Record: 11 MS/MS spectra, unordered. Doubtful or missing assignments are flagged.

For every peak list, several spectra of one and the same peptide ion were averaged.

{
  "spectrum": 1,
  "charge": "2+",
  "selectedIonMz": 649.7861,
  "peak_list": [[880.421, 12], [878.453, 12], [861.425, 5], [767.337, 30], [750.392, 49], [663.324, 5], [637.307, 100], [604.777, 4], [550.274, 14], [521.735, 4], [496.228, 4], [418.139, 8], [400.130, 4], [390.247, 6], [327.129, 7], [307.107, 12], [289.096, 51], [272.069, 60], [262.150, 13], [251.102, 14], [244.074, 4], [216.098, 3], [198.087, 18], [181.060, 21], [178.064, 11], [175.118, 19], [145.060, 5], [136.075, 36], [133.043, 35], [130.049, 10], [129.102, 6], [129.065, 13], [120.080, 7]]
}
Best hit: [Acetyl]-MSC[Carbamidomethyl]QISC[Carbamidomethyl]KSR (confidence 0.99)
Chemical formula: C49H87N17O18S3
Bond coverage: 7 of 9
From protein: Keratin, type II cytoskeletal 2 epidermal (KRT2, P35908)
Species: Homo sapiens
Order taken from the database: M1-C3
Labelled peaks: y5 at 637.307; y6 at 750.392; imm C(cam) at 133.043; y1 at 175.118; y4 at 550.274; y2 at 262.150; y7 at 878.453; y3 at 390.247; y7-NH3 at 861.425

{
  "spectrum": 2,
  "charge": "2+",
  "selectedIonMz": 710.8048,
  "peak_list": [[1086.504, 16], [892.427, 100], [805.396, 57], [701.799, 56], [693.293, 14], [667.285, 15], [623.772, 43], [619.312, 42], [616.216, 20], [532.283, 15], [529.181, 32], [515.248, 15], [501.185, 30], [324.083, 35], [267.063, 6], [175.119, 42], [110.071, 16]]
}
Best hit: SSC[Carbamidomethyl]GHSWSGGKDR (confidence 0.99)
Chemical formula: C56H85N21O21S
Bond coverage: 8 of 12
From protein: Filaggrin-2 (FLG2, Q5D862)
Species: Homo sapiens
Order taken from the database: S2-C3, G9-D12
Labelled peaks: y8 at 892.427; y7 at 805.396; precursor-H2O^2 at 701.799; y1 at 175.119; y6 at 619.312; b5 at 529.181; a5 at 501.185; b6 at 616.216; imm H at 110.071; y10 at 1086.504; y12^2 at 667.285; y9^2 at 515.248; y5 at 532.283

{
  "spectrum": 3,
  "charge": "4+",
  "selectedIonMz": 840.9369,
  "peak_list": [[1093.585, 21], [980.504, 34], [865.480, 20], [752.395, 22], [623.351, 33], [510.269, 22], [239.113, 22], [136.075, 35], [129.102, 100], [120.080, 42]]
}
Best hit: DEMARHLQEYQDLLNVKLALDIEIATYR (confidence 0.60)
Labelled peaks: imm Y at 136.075; y8 at 980.504; y5 at 623.351; y4 at 510.269; y6 at 752.395; y9 at 1093.585; y7 at 865.480

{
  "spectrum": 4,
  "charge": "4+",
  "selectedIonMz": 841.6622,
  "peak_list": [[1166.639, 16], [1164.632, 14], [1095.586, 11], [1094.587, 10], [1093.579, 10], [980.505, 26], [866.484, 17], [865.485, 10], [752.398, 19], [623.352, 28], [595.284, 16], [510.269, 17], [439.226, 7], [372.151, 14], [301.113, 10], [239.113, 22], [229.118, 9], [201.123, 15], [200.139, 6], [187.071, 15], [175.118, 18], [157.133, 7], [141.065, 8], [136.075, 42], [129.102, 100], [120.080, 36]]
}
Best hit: QDM[Oxidation]AC[Carbamidomethyl]LLKEYQEVM[Oxidation]NSKLGLDIEIATYR (confidence 0.90)
Chemical formula: C144H235N37O49S3
Bond coverage: 8 of 27
Order taken from the database: Q1-G19, T26-Y27
Labelled peaks: imm Y at 136.075; y5 at 623.352; y8 at 980.505; y6 at 752.398; y1 at 175.118; y4 at 510.269; y9 M+2 at 1095.586; y9 M+1 at 1094.587; y7 at 865.485; y9 at 1093.579; y3 at 439.226

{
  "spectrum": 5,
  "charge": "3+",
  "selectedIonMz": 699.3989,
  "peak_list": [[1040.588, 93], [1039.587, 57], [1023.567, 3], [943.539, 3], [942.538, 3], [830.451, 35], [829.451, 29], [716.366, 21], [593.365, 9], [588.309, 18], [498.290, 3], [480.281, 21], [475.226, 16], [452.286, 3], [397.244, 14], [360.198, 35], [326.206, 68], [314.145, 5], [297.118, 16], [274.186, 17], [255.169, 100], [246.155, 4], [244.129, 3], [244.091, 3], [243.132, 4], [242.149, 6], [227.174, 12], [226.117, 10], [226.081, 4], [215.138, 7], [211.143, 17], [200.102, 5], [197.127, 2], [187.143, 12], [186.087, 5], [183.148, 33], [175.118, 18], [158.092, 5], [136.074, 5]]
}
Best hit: ILGATIENSRIVLQIDNAR (confidence 0.90)
Chemical formula: C90H158N28O29
Bond coverage: 8 of 18
From protein: Keratin, type I cytoskeletal 19 (KRT19, P08727)
Species: Homo sapiens
Order taken from the database: G3-V12
Labelled peaks: y3 at 360.198; y7 at 829.451; y6 at 716.366; y5 at 588.309; y1 at 175.118; y4 at 475.226; b2 at 227.174; internal-LGA at 242.149; y1-NH3 at 158.092; y2 at 246.155

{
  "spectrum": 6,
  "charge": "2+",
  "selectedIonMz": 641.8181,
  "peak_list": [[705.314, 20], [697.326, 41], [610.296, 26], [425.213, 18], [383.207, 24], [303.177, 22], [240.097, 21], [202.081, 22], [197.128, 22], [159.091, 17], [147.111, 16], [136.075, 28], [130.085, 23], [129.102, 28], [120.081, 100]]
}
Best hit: FFKYSANFMK (confidence 0.90)
Chemical formula: C63H87N13O14S
Bond coverage: 4 of 9
From protein: Zinc finger protein 548 (ZNF548, Q8NEK5)
Species: Homo sapiens
Order taken from the database: F1-Y4, A6-N7, F8-M9
Labelled peaks: imm F at 120.081; y6 at 697.326; y1-H2O at 129.102; imm Y at 136.075; y5 at 610.296; y1-NH3 at 130.085; y3 at 425.213; y1 at 147.111

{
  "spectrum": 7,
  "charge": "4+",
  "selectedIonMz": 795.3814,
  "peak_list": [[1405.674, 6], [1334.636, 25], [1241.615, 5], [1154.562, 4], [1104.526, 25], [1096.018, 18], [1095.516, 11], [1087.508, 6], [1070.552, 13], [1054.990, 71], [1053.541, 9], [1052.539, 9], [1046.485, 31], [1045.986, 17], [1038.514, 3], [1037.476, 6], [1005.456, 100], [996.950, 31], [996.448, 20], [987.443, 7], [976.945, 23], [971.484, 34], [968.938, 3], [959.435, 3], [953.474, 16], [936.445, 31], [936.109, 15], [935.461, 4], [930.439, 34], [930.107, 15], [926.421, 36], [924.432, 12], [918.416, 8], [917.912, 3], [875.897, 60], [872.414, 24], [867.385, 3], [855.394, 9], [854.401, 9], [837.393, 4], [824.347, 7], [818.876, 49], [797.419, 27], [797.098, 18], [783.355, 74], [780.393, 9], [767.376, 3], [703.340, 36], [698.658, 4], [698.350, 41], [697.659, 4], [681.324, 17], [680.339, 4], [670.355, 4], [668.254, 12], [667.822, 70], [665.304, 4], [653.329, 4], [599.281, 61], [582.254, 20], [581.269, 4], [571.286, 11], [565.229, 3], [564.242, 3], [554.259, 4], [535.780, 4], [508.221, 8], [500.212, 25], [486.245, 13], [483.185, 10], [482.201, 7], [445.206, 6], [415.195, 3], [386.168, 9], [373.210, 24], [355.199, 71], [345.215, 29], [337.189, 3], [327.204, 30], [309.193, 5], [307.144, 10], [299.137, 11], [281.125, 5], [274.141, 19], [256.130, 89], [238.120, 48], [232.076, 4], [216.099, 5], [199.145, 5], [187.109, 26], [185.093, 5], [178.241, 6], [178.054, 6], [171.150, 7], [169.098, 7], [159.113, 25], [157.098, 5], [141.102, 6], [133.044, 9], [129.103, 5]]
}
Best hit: VSSVPSNSNVVVGTTNAC[Carbamidomethyl]APSARVGVC[Carbamidomethyl]GGSC[Carbamidomethyl]K (confidence 0.99)
Chemical formula: C127H216N42O47S3
Bond coverage: 18 of 31
From protein: Keratin, type II cuticular Hb6 (KRT86, O43790)
Species: Homo sapiens
Order taken from the database: V1-S2, P5-N9, P20-V24, G25-V26, G28-S30, C31-K32
Labelled peaks: y20^2 at 1005.456; b3-H2O at 256.130; y15^2 at 783.355; y21^2 at 1054.990; b4-H2O at 355.199; y13^2 at 667.822; internal-PSNSNV at 599.281; y17^2 at 875.897; y16^2 at 818.876; y18^2 at 926.421; y14^2 at 703.340; b10 at 971.484; y20-NH3^2 at 996.950; y28^3 M+1 at 936.445; y21-NH3^2 at 1046.485; a4 at 345.215; b2 at 187.109; y22^2 at 1104.526; y13 at 1334.636; a2 at 159.113; internal-PSNSN at 500.212; b4 at 373.210; b9 at 872.414; y19^2 at 976.945; y20-H2O^2 at 996.448; b3 at 274.141; y22-NH3^2 at 1096.018; y21-H2O^2 at 1045.986; b10-H2O at 953.474; y28^3 at 936.109; b11 at 1070.552; y6 at 668.254; internal-PSN at 299.137; y22-H2O^2 at 1095.516; y2 at 307.144; b11-H2O M+1 at 1053.541; internal-PSNS at 386.168; b9-H2O at 854.401; b9-NH3 at 855.394; b11-H2O at 1052.539; imm C(cam) at 133.044; y5 at 508.221; internal-VV-CO at 171.150; y8 at 824.347; b2-H2O at 169.098; y14 at 1405.674; internal-TN at 216.099; internal-PS at 185.093; internal-VG at 157.098; internal-PSN-H2O at 281.125; y1-H2O at 129.103; internal-VV at 199.145; b7-H2O at 653.329; internal-AC[Carbamidomethyl] at 232.076; y18-NH3^2 at 917.912; internal-NSNV at 415.195; y17-NH3^2 at 867.385

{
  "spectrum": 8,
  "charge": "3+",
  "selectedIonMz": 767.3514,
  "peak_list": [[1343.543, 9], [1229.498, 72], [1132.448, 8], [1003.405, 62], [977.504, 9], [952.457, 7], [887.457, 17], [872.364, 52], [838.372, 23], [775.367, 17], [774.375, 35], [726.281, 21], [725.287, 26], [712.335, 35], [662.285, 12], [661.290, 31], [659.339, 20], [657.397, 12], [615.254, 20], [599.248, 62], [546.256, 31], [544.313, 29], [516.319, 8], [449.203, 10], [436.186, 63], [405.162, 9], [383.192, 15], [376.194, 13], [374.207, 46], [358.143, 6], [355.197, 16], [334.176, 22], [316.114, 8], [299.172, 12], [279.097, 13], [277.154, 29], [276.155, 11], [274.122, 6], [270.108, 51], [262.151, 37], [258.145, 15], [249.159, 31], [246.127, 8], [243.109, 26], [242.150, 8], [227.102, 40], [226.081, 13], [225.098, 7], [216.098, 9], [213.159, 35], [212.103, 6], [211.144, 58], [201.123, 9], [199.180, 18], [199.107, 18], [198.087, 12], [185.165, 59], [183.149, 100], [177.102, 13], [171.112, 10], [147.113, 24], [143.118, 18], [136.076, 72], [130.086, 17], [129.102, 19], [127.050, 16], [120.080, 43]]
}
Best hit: GDPIYLGIQNPEMC[Carbamidomethyl]LYC[Carbamidomethyl]EK (confidence 0.99)
Chemical formula: C100H154N24O32S3
Bond coverage: 14 of 18
From protein: Interleukin-36 gamma (IL36G, Q9NZH8)
Species: Homo sapiens
Order taken from the database: G1-P3, G7-Q9
Labelled peaks: imm Y at 136.076; y9 at 1229.498; y3 at 436.186; y4 at 599.248; y7 at 1003.405; y6 at 872.364; b3 at 270.108; internal-PIY at 374.207; y5 at 712.335; b5 at 546.256; internal-PIYLG at 544.313; y1 at 147.113; internal-YLG at 334.176; y9^2 at 615.254; b6 at 659.339; y1-H2O at 129.102; y1-NH3 at 130.086; a4 at 355.197; y2-H2O at 258.145; b4 at 383.192; internal-PIYLGI at 657.397; internal-GIQ at 299.172; y2 at 276.155; y10 at 1343.543; internal-MC[Carbamidomethyl]L at 405.162; y8 at 1132.448; internal-PEM at 358.143

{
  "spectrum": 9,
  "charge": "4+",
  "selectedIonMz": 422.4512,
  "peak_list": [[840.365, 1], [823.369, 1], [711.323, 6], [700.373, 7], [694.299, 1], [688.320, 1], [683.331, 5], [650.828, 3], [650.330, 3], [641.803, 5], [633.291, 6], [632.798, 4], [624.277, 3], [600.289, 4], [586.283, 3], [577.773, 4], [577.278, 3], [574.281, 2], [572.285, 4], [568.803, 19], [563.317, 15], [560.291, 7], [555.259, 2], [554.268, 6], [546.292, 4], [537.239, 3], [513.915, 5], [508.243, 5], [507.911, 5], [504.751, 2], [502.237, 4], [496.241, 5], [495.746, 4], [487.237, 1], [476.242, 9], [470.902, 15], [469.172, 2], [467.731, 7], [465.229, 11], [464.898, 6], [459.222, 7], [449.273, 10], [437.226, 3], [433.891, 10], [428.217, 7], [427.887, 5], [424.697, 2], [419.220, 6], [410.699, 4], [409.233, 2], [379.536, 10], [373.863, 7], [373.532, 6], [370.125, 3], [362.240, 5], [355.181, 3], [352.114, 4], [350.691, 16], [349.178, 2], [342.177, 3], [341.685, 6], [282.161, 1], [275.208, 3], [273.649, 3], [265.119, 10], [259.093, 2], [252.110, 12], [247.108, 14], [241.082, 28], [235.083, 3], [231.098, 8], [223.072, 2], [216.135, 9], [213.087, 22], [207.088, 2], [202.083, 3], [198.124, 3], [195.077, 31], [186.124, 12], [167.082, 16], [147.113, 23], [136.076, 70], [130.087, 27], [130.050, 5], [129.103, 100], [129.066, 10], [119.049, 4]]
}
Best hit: EEEYGKNHHNSSKK (confidence 0.99)
Chemical formula: C70H107N23O26
Bond coverage: 11 of 13
From protein: Filaggrin (FLG, P20930)
Species: Homo sapiens
Order taken from the database: G5-K6
Labelled peaks: y1-H2O at 129.103; imm Y at 136.076; b2-H2O at 241.082; y1-NH3 at 130.087; y1 at 147.113; y10^2 at 568.803; y6^2 at 350.691; y5 at 563.317; internal-GK at 186.124; internal-NH at 252.110; y10^3 at 379.536; y11^3 at 433.891; y4 at 449.273; y4-H2O^2 at 216.135; y8^2 at 476.242; a2 at 231.098; y8-NH3^2 at 467.731; y6 at 700.373; y10-NH3^2 at 560.291; y7^2 at 419.220; y6-H2O^2 at 341.685; y3 at 362.240; y5-NH3 at 546.292; y6-NH3^2 at 342.177; y2 at 275.208; internal-NS at 202.083; y5-NH3^2 at 273.649; y11^2 M+1 at 650.828; y11^2 at 650.330; internal-GKNH at 437.226; b3-H2O at 370.125; b2 at 259.093; y5^2 at 282.161

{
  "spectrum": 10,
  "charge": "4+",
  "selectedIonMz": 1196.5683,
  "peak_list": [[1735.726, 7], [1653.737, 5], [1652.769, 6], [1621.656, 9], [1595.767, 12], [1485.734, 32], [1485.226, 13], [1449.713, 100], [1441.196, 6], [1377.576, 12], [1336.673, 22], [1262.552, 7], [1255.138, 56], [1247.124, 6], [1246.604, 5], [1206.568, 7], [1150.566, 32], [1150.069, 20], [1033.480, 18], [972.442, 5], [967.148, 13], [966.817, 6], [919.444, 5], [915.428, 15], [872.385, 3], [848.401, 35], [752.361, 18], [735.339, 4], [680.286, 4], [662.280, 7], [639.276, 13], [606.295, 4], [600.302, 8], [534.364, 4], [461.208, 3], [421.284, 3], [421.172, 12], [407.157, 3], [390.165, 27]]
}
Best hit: YEQFALYGYATTADGYAPEYPLPLIIKIEDDNDNAPYFEHR (confidence 0.90)
Chemical formula: C222H312N50O69
Bond coverage: 18 of 40
From protein: Desmocollin-1 (DSC1, Q08554)
Species: Homo sapiens
Order taken from the database: Y1-Q3, F4-A5, Y9-A10, T11-A13, D14-Y16, P18-E19, P21-L22, P23-I28, E29-D30, N32-D33, P36-R41
Labelled peaks: y24^2 at 1449.713; y21^2 at 1255.138; y6 at 848.401; y25^2 M+1 at 1485.734; y19^2 M+1 at 1150.566; internal-PEY at 390.165; y22^2 at 1336.673; y19^2 at 1150.069; b6 at 752.361; y8 at 1033.480; b7 at 915.428; y25^2 at 1485.226; b5 at 639.276; y24^3 M+1 at 967.148; y11 at 1377.576; b3 at 421.172; y13 at 1621.656; internal-PEYPL at 600.302; y10 at 1262.552; b10 at 1206.568; y28^2 at 1652.769; y24^3 at 966.817; y21-NH3^2 M+1 at 1247.124; y24-NH3^2 at 1441.196; y7 at 919.444; b8 at 972.442; y21-NH3^2 at 1246.604; internal-PLPLI at 534.364; b6-NH3 at 735.339; y11-H2O^2 at 680.286; internal-YAPE at 461.208; internal-PLPL at 421.284; internal-ADGY at 407.157

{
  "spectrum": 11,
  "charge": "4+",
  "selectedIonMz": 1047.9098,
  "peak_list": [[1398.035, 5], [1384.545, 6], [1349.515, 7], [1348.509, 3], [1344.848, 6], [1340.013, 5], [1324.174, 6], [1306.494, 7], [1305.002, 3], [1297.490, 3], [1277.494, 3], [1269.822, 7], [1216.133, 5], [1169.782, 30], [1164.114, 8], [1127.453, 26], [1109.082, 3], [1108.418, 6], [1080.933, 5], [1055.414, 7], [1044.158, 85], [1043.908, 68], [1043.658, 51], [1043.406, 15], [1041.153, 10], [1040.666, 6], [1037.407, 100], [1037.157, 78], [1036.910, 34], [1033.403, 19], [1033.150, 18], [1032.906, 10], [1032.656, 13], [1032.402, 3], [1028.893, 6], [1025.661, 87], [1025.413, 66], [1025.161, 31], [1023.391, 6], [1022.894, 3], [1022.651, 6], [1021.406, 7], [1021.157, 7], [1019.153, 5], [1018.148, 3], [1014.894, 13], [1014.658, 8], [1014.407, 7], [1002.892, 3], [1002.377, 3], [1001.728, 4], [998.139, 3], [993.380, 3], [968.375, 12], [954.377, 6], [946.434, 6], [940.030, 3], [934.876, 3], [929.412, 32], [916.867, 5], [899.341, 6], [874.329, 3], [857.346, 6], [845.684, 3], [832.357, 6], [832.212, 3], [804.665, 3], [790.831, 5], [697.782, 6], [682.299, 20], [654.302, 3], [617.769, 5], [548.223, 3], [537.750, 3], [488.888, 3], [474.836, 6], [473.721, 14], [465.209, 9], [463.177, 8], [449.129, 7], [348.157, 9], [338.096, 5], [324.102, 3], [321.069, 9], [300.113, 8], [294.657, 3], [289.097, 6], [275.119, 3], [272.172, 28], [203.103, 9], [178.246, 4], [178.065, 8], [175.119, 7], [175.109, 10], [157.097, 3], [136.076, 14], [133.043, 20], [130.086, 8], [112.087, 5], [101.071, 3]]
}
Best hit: TTYC[Carbamidomethyl]RPSC[Carbamidomethyl]C[Carbamidomethyl]VSSC[Carbamidomethyl]C[Carbamidomethyl]RPQC[Carbamidomethyl]C[Carbamidomethyl]QSVC[Carbamidomethyl]C[Carbamidomethyl]QPTC[Carbamidomethyl]C[Carbamidomethyl]RPR (confidence 0.99)
Chemical formula: C157H258N58O55S11
Bond coverage: 18 of 31
From protein: Keratin-associated protein 4-11 (KRTAP4-11, Q9BYQ6)
Species: Homo sapiens
Order taken from the database: Y3-R5, P6-S7, V10-C13, C14-R15, P16-Q17, C19-Q20, P26-C28, C29-R30
Labelled peaks: precursor-NH3^4 M+2 at 1044.158; precursor-NH3^4 M+1 at 1043.908; precursor-NH3^4 at 1043.658; y7-NH3 at 929.412; y27^3 at 1169.782; y2 at 272.172; y17^2 at 1127.453; imm C(cam) at 133.043; b5 at 682.299; precursor-H2O^4 at 1043.406; y7^2 at 473.721; imm Y at 136.076; y15^2 at 1014.894; b15^2 at 968.375; a2 at 175.109; b3-H2O at 348.157; y7-NH3^2 at 465.209; b2 at 203.103; b30^3 at 1306.494; y1 at 175.119; internal-QC[Carbamidomethyl]C[Carbamidomethyl] at 449.129; y7 at 946.434; y25^3 at 1108.418; y19^3 at 857.346; b21^3 at 899.341; y10^2 at 697.782; y6-NH3 at 832.357; y31^4 at 1022.651; b22^2 at 1398.035; y9^2 at 617.769; y12^2 at 790.831; imm R-NH3 at 112.087; b17^2 at 1080.933; y23^3 at 1001.728; y8^2 at 537.750; y31^4 M+1 at 1022.894; b21^2 at 1348.509; y4^2 at 294.657; imm Q at 101.071; b20^2 at 1305.002; a5 at 654.302; y14^2 at 934.876

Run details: The sample originates from Homo sapiens. Note that fragmentation was by HCD.